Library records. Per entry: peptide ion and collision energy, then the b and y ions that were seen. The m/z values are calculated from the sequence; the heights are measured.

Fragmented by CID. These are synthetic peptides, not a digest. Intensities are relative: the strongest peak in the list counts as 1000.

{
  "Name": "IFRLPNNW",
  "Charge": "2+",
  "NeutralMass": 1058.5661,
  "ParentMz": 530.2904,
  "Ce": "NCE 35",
  "ions": [[205.097,544,"y1"],[261.160,152,"b2"],[319.140,203,"y2"],[371.224,51,"b6^2+"],[400.214,25,"y6^2+"],[417.261,1000,"b3"],[428.245,380,"b7^2+"],[433.183,51,"y3"],[473.748,76,"y7^2+"],[627.398,89,"b5"],[643.320,405,"y5"],[741.441,354,"b6"],[799.421,583,"y6"],[855.484,734,"b7"],[946.489,114,"y7"]]
}

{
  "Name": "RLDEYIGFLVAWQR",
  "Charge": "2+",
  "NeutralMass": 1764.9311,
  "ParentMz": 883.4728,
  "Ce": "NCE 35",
  "ions": [[385.219,222,"b3"],[497.753,167,"b8^2+"],[514.262,56,"b4"],[639.348,111,"b11^2+"],[748.880,1000,"y12^2+"],[790.409,56,"b6"],[847.431,111,"b7"],[976.536,167,"y8"],[1089.620,111,"y9"],[1107.583,111,"b9"],[1206.652,111,"b10"],[1252.684,222,"y10"],[1277.689,111,"b11"],[1381.726,333,"y11"],[1496.753,56,"y12"],[1591.827,111,"b13"]]
}

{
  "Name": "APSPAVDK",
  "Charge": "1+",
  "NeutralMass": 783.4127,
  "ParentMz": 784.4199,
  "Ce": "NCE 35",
  "ions": [[256.129,40,"b3"],[262.140,50,"y2"],[353.182,40,"b4"],[361.208,100,"y3"],[424.219,80,"b5"],[432.245,40,"y4"],[523.287,300,"b6"],[529.298,1000,"y5"],[616.330,450,"y6"],[638.314,440,"b7"],[713.383,80,"y7"]]
}

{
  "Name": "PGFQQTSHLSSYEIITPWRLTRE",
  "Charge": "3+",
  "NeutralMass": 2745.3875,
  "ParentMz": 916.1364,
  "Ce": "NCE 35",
  "ions": [[302.150,30,"b3"],[405.209,10,"y3"],[430.208,90,"b4"],[430.741,30,"y6^2+"],[479.267,40,"y7^2+"],[518.293,40,"y4"],[529.791,40,"y8^2+"],[542.265,30,"b10^2+"],[558.267,50,"b5"],[586.333,30,"y9^2+"],[642.875,150,"y10^2+"],[659.315,30,"b6"],[707.396,50,"y11^2+"],[731.833,120,"b13^2+"],[746.347,30,"b7"],[788.376,90,"b14^2+"],[788.928,50,"y12^2+"],[832.444,140,"y13^2+"],[844.918,50,"b15^2+"],[860.474,60,"y6"],[875.960,560,"y14^2+"],[883.406,390,"b8"],[895.441,80,"b16^2+"],[932.502,370,"y15^2+"],[957.526,30,"y7"],[996.490,90,"b9"],[1001.031,520,"y16^2+"],[1037.007,40,"b18^2+"],[1044.547,820,"y17^2+"],[1058.574,20,"y8"],[1083.522,40,"b10"],[1095.071,1000,"y18^2+"],[1115.058,10,"b19^2+"],[1159.100,600,"y19^2+"],[1170.554,10,"b11"],[1171.658,30,"y9"],[1222.124,10,"b21^2+"],[1223.130,190,"y20^2+"],[1284.742,20,"y10"],[1296.664,70,"y21^2+"],[1325.175,70,"y22^2+"],[1462.660,50,"b13"]]
}

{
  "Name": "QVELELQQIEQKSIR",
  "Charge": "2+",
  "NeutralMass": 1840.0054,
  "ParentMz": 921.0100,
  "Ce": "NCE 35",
  "ions": [[375.235,375,"y3"],[503.330,250,"y4"],[599.304,250,"b5"],[621.862,250,"y10^2+"],[631.389,875,"y5"],[686.383,250,"y11^2+"],[712.388,125,"b6"],[742.925,500,"y12^2+"],[760.431,1000,"y6"],[807.446,500,"y13^2+"],[840.446,125,"b7"],[856.981,250,"y14^2+"],[873.515,875,"y7"],[968.505,125,"b8"],[1001.574,875,"y8"],[1081.589,250,"b9"],[1129.632,875,"y9"],[1210.631,250,"b10"],[1242.716,1000,"y10"],[1371.759,500,"y11"],[1484.843,250,"y12"],[1613.886,125,"y13"]]
}

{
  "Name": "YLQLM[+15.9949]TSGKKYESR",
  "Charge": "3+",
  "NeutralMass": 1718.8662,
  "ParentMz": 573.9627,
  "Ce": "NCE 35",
  "ions": [[262.151,100,"y2"],[277.155,130,"b2"],[341.680,10,"y5^2+"],[391.194,10,"y3"],[405.213,80,"b3"],[434.238,30,"y7^2+"],[477.754,40,"y8^2+"],[518.297,20,"b4"],[519.768,130,"b9^2+"],[528.278,90,"y9^2+"],[554.257,70,"y4"],[601.795,220,"y10^2+"],[658.337,400,"y11^2+"],[665.333,20,"b5"],[682.352,80,"y5"],[722.367,1000,"y12^2+"],[729.869,140,"b12^2+"],[778.909,210,"y13^2+"]]
}

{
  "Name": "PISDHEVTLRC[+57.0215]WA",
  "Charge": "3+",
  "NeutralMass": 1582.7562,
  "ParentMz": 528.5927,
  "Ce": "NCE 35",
  "ions": [[211.144,109,"b2"],[276.134,185,"y2"],[296.637,22,"y4^2+"],[298.176,87,"b3"],[340.156,793,"b6^2+"],[353.179,33,"y5^2+"],[389.690,478,"b7^2+"],[403.703,76,"y6^2+"],[413.203,228,"b4"],[436.165,87,"y3"],[440.214,1000,"b8^2+"],[453.237,152,"y7^2+"],[496.756,272,"b9^2+"],[517.758,196,"y8^2+"],[550.262,185,"b5"],[574.807,130,"b10^2+"],[586.287,141,"y9^2+"],[592.266,185,"y4"],[643.801,174,"y10^2+"],[654.822,196,"b11^2+"],[679.305,174,"b6"],[687.317,935,"y11^2+"],[705.350,250,"y5"],[743.859,457,"y12^2+"],[747.862,391,"b12^2+"],[778.373,65,"b7"],[806.398,663,"y6"],[879.421,22,"b8"],[905.466,272,"y7"],[1034.509,33,"y8"]]
}